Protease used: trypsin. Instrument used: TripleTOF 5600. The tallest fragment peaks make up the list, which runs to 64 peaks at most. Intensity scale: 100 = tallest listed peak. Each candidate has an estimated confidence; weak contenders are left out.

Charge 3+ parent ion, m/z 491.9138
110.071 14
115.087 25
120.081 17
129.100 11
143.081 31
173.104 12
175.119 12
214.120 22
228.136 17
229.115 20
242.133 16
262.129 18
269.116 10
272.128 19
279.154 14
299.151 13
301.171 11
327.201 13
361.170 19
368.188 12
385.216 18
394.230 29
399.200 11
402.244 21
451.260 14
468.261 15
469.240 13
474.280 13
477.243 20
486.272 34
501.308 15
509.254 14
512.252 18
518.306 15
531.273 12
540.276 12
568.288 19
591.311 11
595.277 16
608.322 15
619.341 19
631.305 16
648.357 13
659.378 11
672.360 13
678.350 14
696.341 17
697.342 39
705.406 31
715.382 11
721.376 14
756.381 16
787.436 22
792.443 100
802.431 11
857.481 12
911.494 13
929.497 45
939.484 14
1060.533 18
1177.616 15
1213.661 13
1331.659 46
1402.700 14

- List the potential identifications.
  AAAAEMHSGFVNLR
Probability correct: 99%
Alternative assignments: none

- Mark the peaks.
  175.119 y1, 402.244 y3, 501.308 y4, 705.406 y6, 792.443 y7, 929.497 y8, 1060.533 y9, 1331.659 y12, 1402.700 y13, 143.081 b2, 214.120 b3, 385.216 y3-17, 911.494 y8-18, 115.087 a2, 327.201 internal-VNL, 110.071 immonium H, 120.081 immonium F